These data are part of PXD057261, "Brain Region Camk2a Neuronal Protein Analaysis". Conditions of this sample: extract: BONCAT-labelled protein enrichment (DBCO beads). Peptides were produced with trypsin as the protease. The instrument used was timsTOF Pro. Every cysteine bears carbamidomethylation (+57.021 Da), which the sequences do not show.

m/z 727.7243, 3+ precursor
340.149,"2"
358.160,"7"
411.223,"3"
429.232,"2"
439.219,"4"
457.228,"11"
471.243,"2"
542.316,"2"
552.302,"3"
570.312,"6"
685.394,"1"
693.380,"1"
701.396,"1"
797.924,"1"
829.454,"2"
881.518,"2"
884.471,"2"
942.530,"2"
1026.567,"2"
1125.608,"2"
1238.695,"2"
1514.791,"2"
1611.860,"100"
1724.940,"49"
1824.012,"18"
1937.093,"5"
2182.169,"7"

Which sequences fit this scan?
EDLVLPEFLQLPSQRPGSR
Chance of being right: 0.99

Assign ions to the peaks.
1611.860 → y14
1724.940 → y15
1824.012 → y16
457.228 → b4
358.160 → b3
570.312 → b5
1937.093 → y17
439.219 → b4-H2O
552.302 → b5-H2O
1125.608 → y10
1238.695 → y11
1514.791 → y13
1026.567 → y18²⁺
884.471 → y8
340.149 → b3-H2O
542.316 → a5
429.232 → a4
797.924 → y14-NH3²⁺
693.380 → y12²⁺
Further peaks fit a co-eluting peptide: RISVQTPVDQLLQDGLQLR (3+, m/z 727.08): b6 685.394, y6 701.396, y7 829.454, b8 881.518, y8 942.530